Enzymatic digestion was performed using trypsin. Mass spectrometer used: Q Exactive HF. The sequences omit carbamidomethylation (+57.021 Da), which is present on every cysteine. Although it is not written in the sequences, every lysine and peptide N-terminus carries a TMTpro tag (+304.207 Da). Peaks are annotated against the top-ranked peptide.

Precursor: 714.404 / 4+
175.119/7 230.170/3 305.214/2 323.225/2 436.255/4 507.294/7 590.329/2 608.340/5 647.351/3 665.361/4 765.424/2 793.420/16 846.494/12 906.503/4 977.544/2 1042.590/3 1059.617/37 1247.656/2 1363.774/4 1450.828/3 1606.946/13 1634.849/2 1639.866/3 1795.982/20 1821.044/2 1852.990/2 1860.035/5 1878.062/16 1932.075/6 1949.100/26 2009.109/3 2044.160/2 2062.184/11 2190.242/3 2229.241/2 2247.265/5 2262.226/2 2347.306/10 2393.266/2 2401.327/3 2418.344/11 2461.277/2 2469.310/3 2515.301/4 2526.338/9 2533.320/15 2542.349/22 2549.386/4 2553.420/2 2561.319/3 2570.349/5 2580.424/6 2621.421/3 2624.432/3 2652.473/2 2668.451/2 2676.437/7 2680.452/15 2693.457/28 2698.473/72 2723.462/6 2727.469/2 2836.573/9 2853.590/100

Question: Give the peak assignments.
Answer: y1 +R (175.119), y7 (846.494), y9 +GR (1059.617), y11 +KD (1606.946), y13 +VD (1821.044), y14 +G (1878.062), y15 +A (1949.100), y16 +I (2062.184), y17 +Q (2190.242), y18 +G (2247.265), b1 +M (436.255), b2 +A (507.294), b3 +T (608.340), b4 +G (665.361), b5 +Q (793.420), b6 +I (906.503), b7 +A (977.544), b12 (1795.982), b14 +GR (2009.109), b17 +PLQ (2347.306), y9-NH3 (1042.590), y15-NH3 (1932.075), y16-H2O (2044.160), y18-H2O (2229.241), y20-H2O (2401.327), b3-H2O (590.329), b4-H2O (647.351), a5 (765.424), whole tag (305.214)

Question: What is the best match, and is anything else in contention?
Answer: MATGQIAGVDKDGRPLQPHVR
Conf.: secure
Next best: none

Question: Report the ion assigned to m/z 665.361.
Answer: m/z 665.361 is due to b4, that is, the first 4 residues (MATG), charge 1+.

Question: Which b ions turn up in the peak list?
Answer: b1, b2, b3, b4, b5, b6, b7, b12, b14 and b17.

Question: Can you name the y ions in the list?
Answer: y1, y7, y9, y11, y13, y14, y15, y16, y17 and y18.